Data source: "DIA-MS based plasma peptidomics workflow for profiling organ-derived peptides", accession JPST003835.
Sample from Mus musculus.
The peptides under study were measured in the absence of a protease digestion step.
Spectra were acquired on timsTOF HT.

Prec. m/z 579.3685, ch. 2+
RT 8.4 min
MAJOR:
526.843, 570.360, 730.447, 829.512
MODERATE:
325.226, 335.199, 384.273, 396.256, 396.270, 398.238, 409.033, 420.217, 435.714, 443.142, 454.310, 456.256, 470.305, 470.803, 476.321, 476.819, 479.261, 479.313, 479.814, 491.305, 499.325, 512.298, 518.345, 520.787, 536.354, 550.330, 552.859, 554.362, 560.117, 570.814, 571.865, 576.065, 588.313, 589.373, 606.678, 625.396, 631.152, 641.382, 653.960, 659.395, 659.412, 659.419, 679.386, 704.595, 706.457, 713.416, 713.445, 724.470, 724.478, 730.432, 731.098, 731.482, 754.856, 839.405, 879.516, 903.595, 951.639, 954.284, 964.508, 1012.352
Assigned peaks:
m/z 325.226: int(PKV)
m/z 335.199: y3
m/z 470.305: y9-H2O++
m/z 470.803: y9-NH3++
m/z 476.321: b9++
m/z 476.819: b9++ iso1
m/z 479.313: y9++
m/z 479.814: y9++ iso1
m/z 499.325: b5
m/z 526.843: b10++
m/z 570.360: precursor-H2O++
m/z 659.412: y6
m/z 706.457: b7-H2O
m/z 713.416: y7-NH3
m/z 724.470: b7
m/z 730.447: y7
m/z 829.512: y8
m/z 951.639: b9
Peptide matches:
- SLKVAPKVKTS (confidence 0.99)
Modified residues: none
Chemical formula: C52H96N14O15
Calculated mass: 1156.7180 Da
Precursor error: +3.9 ppm
Backbone bonds with an ion: 8 of 10
Observed mass: 1156.722 Da
Order not fixed by the main ion series: S1-L2, P6-K7